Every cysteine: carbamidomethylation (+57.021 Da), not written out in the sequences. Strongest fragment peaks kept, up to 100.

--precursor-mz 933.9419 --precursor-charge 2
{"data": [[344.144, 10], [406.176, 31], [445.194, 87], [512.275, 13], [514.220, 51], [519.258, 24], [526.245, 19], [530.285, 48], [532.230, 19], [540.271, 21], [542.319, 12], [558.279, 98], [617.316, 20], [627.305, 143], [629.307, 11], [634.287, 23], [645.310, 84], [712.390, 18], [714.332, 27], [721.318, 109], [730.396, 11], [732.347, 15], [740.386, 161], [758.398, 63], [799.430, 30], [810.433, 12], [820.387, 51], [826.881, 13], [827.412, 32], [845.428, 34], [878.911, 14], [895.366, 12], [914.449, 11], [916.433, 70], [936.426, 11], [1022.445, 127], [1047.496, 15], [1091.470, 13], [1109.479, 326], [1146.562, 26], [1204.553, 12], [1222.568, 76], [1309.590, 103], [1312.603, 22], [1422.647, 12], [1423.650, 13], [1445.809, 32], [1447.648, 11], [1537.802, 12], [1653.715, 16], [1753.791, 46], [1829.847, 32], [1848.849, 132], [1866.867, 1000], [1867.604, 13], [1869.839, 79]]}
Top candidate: ITDDLSISSDVSDLYSH
Probability correct: 0.99
Not ruled out: none
Error: +8.7 ppm | Share of listed intensity explained: 80% | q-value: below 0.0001 | Residues whose order the peaks leave open: S9-D10, Y15-H17
Peak assignments:
- 344.144: internal DDL
- 406.176: y3
- 445.194: b4
- 519.258: y4
- 530.285: a5
- 540.271: b5-H2O
- 558.279: b5
- 617.316: a6
- 627.305: b6-H2O
- 634.287: y5
- 645.310: b6
- 721.318: y6
- 730.396: a7
- 740.386: b7-H2O
- 758.398: b7
- 820.387: y7
- 826.881: y15^2
- 827.412: b8-H2O
- 845.428: b8
- 914.449: b9-H2O
- 1022.445: y9
- 1047.496: b10
- 1091.470: y10-H2O
- 1109.479: y10
- 1146.562: b11
- 1204.553: y11-H2O
- 1222.568: y11
- 1309.590: y12
- 1753.791: y16
- 1866.867: parent

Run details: In terms of species, the sample is from Phytophthora nicotianae. Experimental condition: material: zoospore flagella membrane fraction; time: zoospore stage; medium: V8 liquid medium, then 2% water agar for 7 days, zoospores released in water; extract: membrane-enriched (Mem-PER), SDS-PAGE gel band in-gel tryptic digest. Digested with trypsin. For these measurements the instrument was timsTOF Pro.